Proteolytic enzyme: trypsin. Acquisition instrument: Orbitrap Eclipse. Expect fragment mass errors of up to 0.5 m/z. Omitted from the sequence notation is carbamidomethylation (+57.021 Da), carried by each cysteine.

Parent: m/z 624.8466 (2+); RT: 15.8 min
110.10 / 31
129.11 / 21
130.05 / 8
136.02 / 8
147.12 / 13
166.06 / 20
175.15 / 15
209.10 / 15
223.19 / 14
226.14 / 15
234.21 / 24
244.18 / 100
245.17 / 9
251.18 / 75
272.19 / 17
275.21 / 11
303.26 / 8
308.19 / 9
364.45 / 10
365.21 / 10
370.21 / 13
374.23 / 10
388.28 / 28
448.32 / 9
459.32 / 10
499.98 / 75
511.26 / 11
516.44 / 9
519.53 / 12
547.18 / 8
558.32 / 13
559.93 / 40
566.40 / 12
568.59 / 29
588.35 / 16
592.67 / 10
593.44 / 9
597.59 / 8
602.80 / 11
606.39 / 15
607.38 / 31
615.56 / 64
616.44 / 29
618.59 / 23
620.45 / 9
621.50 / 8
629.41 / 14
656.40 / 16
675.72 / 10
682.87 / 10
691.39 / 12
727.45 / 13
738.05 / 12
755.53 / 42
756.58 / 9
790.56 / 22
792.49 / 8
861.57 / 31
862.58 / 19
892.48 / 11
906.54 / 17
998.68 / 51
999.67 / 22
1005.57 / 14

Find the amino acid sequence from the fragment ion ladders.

The precursor ion at m/z 624.8466 carries charge 2+, so its neutral mass is 1247.679 Da.

y ladder (C-terminus first), start = water + proton (19.018):
y1 147.12: +128.10 = K/Q
y2 244.18: +97.06 = P
y? 620.45: +376.27 = residues left unassigned
y? 691.39: +70.94 = A
y? 790.56: +99.17 = V
y? 861.57: +71.01 = A
y? 998.68: +137.11 = H
From the last y ion to the intact peptide (MH+): 250.01 = a gap, perhaps H + L/I, or S + Y

For the b series, read from the N-terminus and start from a proton (1.007):
b2 251.18: +250.17 = a gap, perhaps H + L/I, or S + Y
b3 388.28: +137.10 = H
b4 459.32: +71.04 = A
b5 558.32: +99.00 = V
b6 629.41: +71.09 = A
b7 792.49: +163.08 = Y
b? 906.54: +114.05 = perhaps N, or G + G
b? 1005.57: +99.03 = V
Remainder from the last b ion to MH+ minus water: 225.11 = a gap, perhaps K/Q + P

Result: [gap 250.17]HAVAY[gap 114.05]VP(K/Q), incomplete where a mass is shown.

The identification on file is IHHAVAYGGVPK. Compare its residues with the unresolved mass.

Gap 250.17 -> IH (250.143)
Gap 114.05 -> GG (114.043)
Its calculated mass is 1247.677 Da, and the precursor gives 1247.679.

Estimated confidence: confident
Explained peaks: {"110.10": "Imm-H", "136.02": "Imm-Y", "147.12": "y1", "223.19": "a2", "244.18": "y2", "251.18": "b2", "370.21": "b3-H2O", "388.28": "b3", "459.32": "b4", "499.98": "y10^2", "558.32": "b5", "568.59": "y11^2", "615.56": "precursor-H2O^2", "620.45": "y6", "629.41": "b6", "691.39": "y7", "790.56": "y8", "792.49": "b7", "861.57": "y9", "862.58": "y9 iso1", "906.54": "b9", "998.68": "y10", "999.67": "y10 iso1", "1005.57": "b10"}